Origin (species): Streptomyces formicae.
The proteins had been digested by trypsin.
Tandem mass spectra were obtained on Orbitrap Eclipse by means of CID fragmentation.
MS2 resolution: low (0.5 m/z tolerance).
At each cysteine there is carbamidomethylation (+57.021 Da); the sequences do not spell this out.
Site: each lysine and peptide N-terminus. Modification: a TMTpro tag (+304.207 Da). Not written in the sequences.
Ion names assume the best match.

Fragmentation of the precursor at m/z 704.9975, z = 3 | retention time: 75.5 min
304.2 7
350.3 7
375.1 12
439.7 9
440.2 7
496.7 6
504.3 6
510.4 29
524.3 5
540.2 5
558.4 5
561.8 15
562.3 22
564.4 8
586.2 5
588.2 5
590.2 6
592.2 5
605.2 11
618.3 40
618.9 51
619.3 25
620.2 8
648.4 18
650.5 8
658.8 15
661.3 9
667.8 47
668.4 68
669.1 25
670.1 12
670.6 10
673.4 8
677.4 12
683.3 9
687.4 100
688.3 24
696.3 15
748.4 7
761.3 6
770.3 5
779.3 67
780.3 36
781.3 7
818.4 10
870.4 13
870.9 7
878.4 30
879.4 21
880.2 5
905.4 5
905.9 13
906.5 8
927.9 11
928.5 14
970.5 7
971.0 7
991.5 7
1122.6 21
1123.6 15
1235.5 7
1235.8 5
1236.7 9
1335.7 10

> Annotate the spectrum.
304.2,y2
375.1,y3
504.3,y4
779.3,y6
439.7,y7++
991.5,y8
648.4,b3
1122.6,b7
561.8,b7++
667.8,b9++
870.4,b12++
905.9,b13++
761.3,y6-H2O
658.8,b9-H2O++
618.3,y10++ or b8++
878.4,y7 or b5
780.3,y6 13C
1123.6,b7 13C

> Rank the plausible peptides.
MLVDDDELVCDEAER (99%)